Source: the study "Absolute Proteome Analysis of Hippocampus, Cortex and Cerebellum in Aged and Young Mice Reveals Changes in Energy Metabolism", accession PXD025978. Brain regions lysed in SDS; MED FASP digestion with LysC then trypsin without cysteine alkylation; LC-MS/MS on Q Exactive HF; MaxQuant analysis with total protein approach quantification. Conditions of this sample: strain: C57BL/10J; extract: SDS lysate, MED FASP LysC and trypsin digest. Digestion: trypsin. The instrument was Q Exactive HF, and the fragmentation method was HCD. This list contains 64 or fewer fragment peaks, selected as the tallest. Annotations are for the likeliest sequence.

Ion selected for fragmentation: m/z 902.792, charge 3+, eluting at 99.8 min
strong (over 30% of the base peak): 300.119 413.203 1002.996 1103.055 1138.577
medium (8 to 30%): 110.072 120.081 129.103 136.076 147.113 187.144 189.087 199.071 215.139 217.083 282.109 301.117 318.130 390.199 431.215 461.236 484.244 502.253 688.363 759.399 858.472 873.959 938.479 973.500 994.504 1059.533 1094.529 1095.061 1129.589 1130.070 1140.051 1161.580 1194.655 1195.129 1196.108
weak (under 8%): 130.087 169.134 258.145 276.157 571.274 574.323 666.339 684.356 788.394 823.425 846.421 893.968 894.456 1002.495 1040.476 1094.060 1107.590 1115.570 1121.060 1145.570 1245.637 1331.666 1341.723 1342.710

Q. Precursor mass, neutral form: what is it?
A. 2705.354 Da, from (m/z − 1.00728) × 3.

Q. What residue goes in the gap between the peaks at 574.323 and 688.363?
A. The residue mass of asparagine (N) is 114.043, which matches the gap of 114.040.

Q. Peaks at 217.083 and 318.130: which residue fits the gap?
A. The spacing of 101.047 matches threonine (T), whose residue mass is 101.048.

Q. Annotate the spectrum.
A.
147.113: y1
276.157: y2
390.199: y3
461.236: y4
574.323: y5
688.363: y6
759.399: y7
858.472: y8
973.500: y9
1161.580: y11
823.425: y15++
873.959: y16++
938.479: y17++
1002.996: y18++
1059.533: y19++
1103.055: y20++
1138.577: y21++
1195.129: y22++
1245.637: y23++
217.083: b2
318.130: b3
431.215: b4
502.253: b5
1331.666: b12
129.103: y1-H2O
130.087: y1-NH3
258.145: y2-H2O
1094.060: y20-H2O++
1094.529: y20-NH3++
1130.070: y21-NH3++
199.071: b2-H2O
300.119: b3-H2O
413.203: b4-H2O
484.244: b5-H2O
571.274: b6-H2O
684.356: b7-H2O
189.087: a2
187.144: TI-CO internal
215.139: TI internal

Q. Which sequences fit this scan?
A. DTTIASLEETNRTLTSDVANLANEK
Reliability: 0.99

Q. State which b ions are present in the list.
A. b2, b3, b4, b5 and b12.

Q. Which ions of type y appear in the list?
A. y1, y2, y3, y4, y5, y6, y7, y8, y9, y11, y15, y16, y17, y18, y19, y20, y21, y22 and y23.

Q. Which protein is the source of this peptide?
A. Rho-associated protein kinase 2 (Rock2, P70336), residues 965 to 989.

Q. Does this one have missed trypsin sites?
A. 1, namely after R12.